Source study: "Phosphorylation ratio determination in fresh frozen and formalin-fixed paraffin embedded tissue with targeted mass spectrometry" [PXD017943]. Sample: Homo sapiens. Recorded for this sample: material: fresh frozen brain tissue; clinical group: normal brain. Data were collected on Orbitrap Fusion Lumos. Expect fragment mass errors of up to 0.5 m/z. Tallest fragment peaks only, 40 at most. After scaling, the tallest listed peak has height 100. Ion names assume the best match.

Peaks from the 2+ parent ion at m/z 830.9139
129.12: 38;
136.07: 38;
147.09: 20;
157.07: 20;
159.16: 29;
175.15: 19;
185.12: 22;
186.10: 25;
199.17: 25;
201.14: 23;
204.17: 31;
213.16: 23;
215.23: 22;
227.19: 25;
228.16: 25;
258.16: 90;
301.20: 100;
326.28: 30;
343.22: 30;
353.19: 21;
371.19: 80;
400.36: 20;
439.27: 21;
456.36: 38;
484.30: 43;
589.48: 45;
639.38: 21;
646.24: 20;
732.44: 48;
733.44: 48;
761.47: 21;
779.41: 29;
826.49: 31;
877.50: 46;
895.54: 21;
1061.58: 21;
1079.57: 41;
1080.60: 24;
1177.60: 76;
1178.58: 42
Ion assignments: 147.09 y1 +K; 204.17 y2 +G; 301.20 y3 +P; 400.36 y4 +V; 826.49 y8; 1177.60 y11 +PSS(ph); 589.48 y11(2+); 159.16 b2 +TG; 258.16 b3 +V; 371.19 b4 +L; 484.30 b5 +L; 1061.58 b10; 129.12 y1-H2O; 186.10 y2-H2O; 895.54 y9-H3PO4; 1079.57 y11-H3PO4; 353.19 b4-H2O; 343.22 a4; 456.36 a5; 1178.58 y11 13C
Sequence: TGVLLPSS(ph)PEAEVPGK
Certainty: 90%
Also possible: TGVLLPS(ph)SPEAEVPGK, probability 10%
The doubt is over which residue is modified.
Modified residues: phosphorylation on S8
Elemental formula: C70H118N17O27P
Theoretical neutral mass: 1659.8121 Da
Error: +0.7 ppm
Backbone bonds with an ion: 10 of 15
Protein match: NUAK family SNF1-like kinase 1 (NUAK1, O60285)
Protein's organism: Homo sapiens